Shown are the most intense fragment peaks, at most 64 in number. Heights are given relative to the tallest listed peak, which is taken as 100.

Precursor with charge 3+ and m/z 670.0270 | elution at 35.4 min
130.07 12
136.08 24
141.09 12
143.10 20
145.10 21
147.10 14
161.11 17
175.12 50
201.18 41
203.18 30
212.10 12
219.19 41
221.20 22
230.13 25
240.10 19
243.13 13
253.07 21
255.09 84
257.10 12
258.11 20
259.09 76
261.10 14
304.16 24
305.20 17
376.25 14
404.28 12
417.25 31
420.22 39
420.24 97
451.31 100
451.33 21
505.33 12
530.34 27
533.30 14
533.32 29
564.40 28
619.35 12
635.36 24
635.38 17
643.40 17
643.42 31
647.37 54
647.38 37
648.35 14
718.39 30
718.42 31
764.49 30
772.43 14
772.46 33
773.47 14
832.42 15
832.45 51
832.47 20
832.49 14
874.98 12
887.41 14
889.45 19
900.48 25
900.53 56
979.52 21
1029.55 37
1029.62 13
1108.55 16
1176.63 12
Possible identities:
#1 (+304.21)-DINANFEQELLIER | 99%
Chemical formula: C81[13C]7H142N23[15N]O29
Precursor mass error: +0.6 ppm
Explained intensity: 35%
Measured neutral mass: 2007.059 Da
Order not shown by the fragments: none
Explained peaks:
130.07 12 ?
136.08 24 ?
141.09 12 ?
143.10 20 ?
145.10 21 ?
147.10 14 ?
161.11 17 ?
175.12 50 y1+
201.18 41 ?
203.18 30 ?
212.10 12 ?
219.19 41 ?
221.20 22 ?
230.13 25 ?
240.10 19 ?
243.13 13 ?
253.07 21 ?
255.09 84 ?
257.10 12 ?
258.11 20 ?
259.09 76 ?
261.10 14 ?
304.16 24 y2+
305.20 17 ?
376.25 14 ?
404.28 12 ?
417.25 31 y3+
420.22 39 ?
420.24 97 b1+
451.31 100 ?
451.33 21 ?
505.33 12 a2+
530.34 27 y4+
533.30 14 ?
533.32 29 b2+
564.40 28 ?
619.35 12 ?
635.36 24 ?
635.38 17 ?
643.40 17 ?
643.42 31 y5+
647.37 54 b3+
647.38 37 ?
648.35 14 ?
718.39 30 ?
718.42 31 b4+
764.49 30 ?
772.43 14 ?
772.46 33 y6+
773.47 14 ?
832.42 15 ?
832.45 51 b5+
832.47 20 ?
832.49 14 ?
874.98 12 ?
887.41 14 ?
889.45 19 ?
900.48 25 ?
900.53 56 y7+
979.52 21 b6+
1029.55 37 y8+
1029.62 13 ?
1108.55 16 b7+
1176.63 12 y9+

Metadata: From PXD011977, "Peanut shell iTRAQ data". The sample was taken from Arachis hypogaea. Sample details: run type: fraction series; material: shell; extract: high-pH reversed-phase peptide fraction; itraq channels: mixed treatment conditions. Digestion: trypsin. Measurements were performed with TripleTOF 5600 as the instrument.